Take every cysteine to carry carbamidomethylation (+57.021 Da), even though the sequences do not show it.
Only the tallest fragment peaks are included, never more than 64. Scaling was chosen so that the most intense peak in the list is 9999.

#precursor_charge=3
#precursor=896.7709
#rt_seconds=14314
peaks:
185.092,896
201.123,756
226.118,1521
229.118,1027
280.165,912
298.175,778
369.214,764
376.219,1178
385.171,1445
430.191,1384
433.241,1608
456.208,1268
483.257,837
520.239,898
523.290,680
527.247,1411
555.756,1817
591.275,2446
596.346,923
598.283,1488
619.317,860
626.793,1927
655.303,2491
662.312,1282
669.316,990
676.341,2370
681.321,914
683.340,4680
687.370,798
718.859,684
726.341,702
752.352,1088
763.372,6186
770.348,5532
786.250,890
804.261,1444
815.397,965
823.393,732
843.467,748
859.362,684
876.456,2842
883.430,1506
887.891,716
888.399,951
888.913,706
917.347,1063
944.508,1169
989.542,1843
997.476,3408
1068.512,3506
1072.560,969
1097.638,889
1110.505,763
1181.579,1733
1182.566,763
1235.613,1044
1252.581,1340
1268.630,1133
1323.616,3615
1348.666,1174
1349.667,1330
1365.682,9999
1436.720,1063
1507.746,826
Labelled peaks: 376.219: y3 +TQK; 523.290: y4 +F; 770.348: y6 +SC; 883.430: y7 +I; 997.476: y8 +N; 1068.512: y9 +A; 1268.630: y11 +SL; 1365.682: y12 +P; 683.340: y12 2+; 1436.720: y13 +A; 718.859: y13 2+; 1507.746: y14 +A; 430.191: b4; 527.247: b5 +P; 655.303: b6 +Q; 752.352: b7 +P; 520.239: b10 2+ +SAE; 1110.505: b11 +A; 555.756: b11 2+; 591.275: b12 2+ +A; 1252.581: b13 +A; 626.793: b13 2+; 1323.616: b14 +A; 662.312: b14 2+; 1348.666: y12-NH3; 185.092: internal PS; 201.123: internal SL; 226.118: internal PQ; 280.165: internal PSL-H2O; 298.175: internal PSL; 369.214: internal APSL; 385.171: internal PSAE; 456.208: internal PSAEA; 483.257: internal KEPQ; 1349.667: y12-NH3 M+1
Candidates, best first:
1. DGKEPQPSAEAAAAPSLANISCFTQK (secure, 98%)
PTMs: only the fixed ones | Molecular formula: C114H182N32O41S | Theoretical neutral mass: 2687.2861 Da | Mass error: +1.8 ppm | Intensity explained: 64% | Bond coverage: 16 of 25 | Residues whose order the peaks leave open: D1-E4, S8-E10, S16-L17, S21-C22, T24-K26

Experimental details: The biological material was derived from Homo sapiens. Proteolysis was carried out with trypsin. Fragmentation = HCD.